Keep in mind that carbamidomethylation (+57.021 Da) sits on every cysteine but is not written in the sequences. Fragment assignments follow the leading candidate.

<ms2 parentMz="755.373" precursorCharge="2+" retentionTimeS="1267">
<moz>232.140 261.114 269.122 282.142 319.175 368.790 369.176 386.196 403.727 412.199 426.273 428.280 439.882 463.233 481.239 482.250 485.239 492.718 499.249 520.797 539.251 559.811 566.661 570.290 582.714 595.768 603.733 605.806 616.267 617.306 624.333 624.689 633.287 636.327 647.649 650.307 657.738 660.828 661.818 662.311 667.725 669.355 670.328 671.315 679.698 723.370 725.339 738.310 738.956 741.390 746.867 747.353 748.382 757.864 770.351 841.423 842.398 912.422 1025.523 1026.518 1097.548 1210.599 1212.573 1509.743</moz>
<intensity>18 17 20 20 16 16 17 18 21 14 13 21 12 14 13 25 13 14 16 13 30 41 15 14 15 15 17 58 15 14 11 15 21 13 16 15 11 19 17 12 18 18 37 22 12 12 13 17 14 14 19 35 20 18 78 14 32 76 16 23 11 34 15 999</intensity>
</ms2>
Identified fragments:
y2 232.14
b3-H2O 282.14
y3 319.18
y8-H2O^2 412.20
b5 485.24
y12^2 605.81
y6-NH3 616.27
y6 633.29
y13-NH3^2 661.82
b7 669.36
y13^2 670.33
b8-NH3 723.37
p-NH3^2 746.87
y7 770.35
y9 912.42
y10 1025.52
y12 1210.60
p 1509.74
Proposed peptide: AVENALAAHQADSGR (0.99)
Elemental formula: C61H100N22O23
Calculated mass: 1508.7332 Da
Cleavages seen: 9 of 14
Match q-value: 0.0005
Protein: Intermediate filament-like cell shape determinant creS (creS, A0A0H3CD98)
Protein's organism: Caulobacter vibrioides

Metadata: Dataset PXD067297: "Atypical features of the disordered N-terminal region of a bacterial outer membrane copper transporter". The sample was prepared from Caulobacter vibrioides NA1000. Experimental condition: strain: NA1000; medium: PYE. Digest: trypsin. The measurements were made on timsTOF Pro.